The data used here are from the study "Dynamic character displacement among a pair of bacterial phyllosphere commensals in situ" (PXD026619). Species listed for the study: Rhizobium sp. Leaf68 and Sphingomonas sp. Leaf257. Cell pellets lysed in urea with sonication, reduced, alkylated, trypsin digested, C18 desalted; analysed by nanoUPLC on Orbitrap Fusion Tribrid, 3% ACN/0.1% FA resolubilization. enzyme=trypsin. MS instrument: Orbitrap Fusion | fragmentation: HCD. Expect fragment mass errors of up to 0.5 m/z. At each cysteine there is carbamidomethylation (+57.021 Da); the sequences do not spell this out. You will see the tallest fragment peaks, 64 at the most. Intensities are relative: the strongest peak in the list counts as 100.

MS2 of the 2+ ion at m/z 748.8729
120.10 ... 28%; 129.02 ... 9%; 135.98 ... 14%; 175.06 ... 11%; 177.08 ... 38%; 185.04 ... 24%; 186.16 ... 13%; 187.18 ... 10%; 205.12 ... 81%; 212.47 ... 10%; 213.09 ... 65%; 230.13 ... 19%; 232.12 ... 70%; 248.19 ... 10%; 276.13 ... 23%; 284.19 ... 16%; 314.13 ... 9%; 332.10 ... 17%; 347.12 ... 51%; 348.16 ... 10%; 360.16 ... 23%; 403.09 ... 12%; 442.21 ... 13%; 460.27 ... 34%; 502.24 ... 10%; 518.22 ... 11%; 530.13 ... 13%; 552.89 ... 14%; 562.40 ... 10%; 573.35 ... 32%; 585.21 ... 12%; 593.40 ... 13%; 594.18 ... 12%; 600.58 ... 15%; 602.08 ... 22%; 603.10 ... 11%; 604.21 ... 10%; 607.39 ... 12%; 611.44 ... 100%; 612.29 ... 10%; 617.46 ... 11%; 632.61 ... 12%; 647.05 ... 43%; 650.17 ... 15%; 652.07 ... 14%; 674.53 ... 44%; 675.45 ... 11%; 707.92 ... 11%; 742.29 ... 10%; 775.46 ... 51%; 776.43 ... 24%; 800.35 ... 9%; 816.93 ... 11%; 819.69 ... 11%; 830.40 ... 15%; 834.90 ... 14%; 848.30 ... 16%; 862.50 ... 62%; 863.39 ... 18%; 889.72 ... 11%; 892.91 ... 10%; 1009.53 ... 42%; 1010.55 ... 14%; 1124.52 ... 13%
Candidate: GFAPDFSTTLLN[+0.9840]GR - almost certain
Formula: C67H101N17O22
Intensity explained: 59%
Neutral mass: 1495.731 Da
Stretches of unproven order: G1-F2
Annotation: [(120.10, "imm(F)"), (175.06, "y1"), (177.08, "a2"), (205.12, "b2"), (232.12, "y2"), (248.19, "a3"), (276.13, "b3"), (347.12, "y3"), (442.21, "y4-H2O"), (460.27, "y4"), (573.35, "y5"), (607.39, "a6"), (611.44, "y11++"), (647.05, "y12++"), (674.53, "y6"), (675.45, "y6 M+1"), (775.46, "y7"), (776.43, "y7 M+1"), (862.50, "y8"), (863.39, "y8 M+1"), (1009.53, "y9"), (1010.55, "y9 M+1"), (1124.52, "y10")]